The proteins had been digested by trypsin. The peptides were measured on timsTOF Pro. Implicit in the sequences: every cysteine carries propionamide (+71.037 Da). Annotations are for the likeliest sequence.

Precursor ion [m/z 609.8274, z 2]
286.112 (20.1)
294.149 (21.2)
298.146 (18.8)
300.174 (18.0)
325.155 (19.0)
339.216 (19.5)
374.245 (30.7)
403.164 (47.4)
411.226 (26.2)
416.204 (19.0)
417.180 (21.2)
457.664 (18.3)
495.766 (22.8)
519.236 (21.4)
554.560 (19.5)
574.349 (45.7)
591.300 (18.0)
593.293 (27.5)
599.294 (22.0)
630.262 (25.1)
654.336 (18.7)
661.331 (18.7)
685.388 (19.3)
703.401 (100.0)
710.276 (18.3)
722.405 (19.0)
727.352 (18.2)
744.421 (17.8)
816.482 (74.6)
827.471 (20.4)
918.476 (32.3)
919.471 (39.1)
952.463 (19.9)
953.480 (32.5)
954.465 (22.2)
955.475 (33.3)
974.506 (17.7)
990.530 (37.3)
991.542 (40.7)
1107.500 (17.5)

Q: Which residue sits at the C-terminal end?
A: K, lysine.

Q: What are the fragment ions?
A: y3 at 374.25, y5 at 574.35, y6 at 703.40, y7 at 816.48, y8 at 990.53, y8^2+ at 495.77, b3 at 403.16, y6-H2O at 685.39, internal ECL at 417.18

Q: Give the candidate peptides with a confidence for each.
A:
- VECLETVLNK 0.99

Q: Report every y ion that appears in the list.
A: y3, y5, y6, y7 and y8.

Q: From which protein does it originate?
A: AP-2 complex subunit alpha-1 (AP2A1, O95782), residues 281 to 290.